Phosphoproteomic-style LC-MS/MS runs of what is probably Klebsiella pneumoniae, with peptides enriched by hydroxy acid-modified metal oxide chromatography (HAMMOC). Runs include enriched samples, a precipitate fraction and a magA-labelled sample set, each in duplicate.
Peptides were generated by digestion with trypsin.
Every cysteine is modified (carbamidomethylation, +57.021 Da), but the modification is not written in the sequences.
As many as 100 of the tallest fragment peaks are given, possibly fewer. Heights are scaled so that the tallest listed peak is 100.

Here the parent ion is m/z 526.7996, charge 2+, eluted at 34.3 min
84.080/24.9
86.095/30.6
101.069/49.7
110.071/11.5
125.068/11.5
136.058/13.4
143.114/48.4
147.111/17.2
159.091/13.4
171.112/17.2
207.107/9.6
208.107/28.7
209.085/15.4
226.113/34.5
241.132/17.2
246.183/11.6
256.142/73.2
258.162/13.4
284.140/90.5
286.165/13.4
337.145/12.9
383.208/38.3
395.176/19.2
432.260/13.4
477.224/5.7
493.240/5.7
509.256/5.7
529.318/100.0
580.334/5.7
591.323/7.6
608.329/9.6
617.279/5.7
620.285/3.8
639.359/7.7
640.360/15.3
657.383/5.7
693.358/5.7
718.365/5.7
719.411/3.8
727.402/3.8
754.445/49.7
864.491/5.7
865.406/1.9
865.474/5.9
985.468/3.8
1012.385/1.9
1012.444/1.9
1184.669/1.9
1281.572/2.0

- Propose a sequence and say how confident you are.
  {"GLQPQPWVK": 0.99}

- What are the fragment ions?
  84.08 → imm(K-NH3)
86.10 → imm(L/I)
101.07 → imm(Q)
143.11 → a2
147.11 → y1
159.09 → imm(W)
171.11 → b2
246.18 → y2
383.21 → int(PWV)
432.26 → y3
509.26 → int(PQPW)
529.32 → y4
608.33 → int(PQPWV)
640.36 → y5-NH3
657.38 → y5
754.45 → y6
865.47 → y7-NH3

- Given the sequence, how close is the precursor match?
  The calculated m/z is 526.7980, so the error is +3.0 ppm.